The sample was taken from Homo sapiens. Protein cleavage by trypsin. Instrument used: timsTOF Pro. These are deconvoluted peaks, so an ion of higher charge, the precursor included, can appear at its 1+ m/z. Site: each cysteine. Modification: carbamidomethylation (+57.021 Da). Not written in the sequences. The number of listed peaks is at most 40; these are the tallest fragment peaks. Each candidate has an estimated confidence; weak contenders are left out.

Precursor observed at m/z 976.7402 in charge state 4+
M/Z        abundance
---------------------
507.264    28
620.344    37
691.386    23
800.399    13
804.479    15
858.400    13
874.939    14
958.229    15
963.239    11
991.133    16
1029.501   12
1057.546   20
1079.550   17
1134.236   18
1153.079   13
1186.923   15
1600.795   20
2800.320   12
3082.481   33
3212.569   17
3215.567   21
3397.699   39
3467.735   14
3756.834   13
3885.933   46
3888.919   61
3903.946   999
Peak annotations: y5 (507.264) | y6 (620.344) | y7 (691.386) | b14²⁺ (800.399) | y8 (804.479) | b9 (1057.546) | y20²⁺ (1079.550) | y21²⁺ (1153.079) | b27-H2O (3082.481) | b30 (3397.699) | prec (3903.946)
Proposed sequence: YGVKPHDIFEANDLFEN(deam)TNHTQVQSTLLALASMAK (20%); alternatively YGVKPHDIFEANDLFENTN(deam)HTQVQSTLLALASMAK (20%); alternatively YGVKPHDIFEANDLFENTNHTQ(deam)VQSTLLALASMAK (5%); alternatively YGVKPHDIFEANDLFENTNHTQVQ(deam)STLLALASMAK (5%)
These differ only in where the modification sits.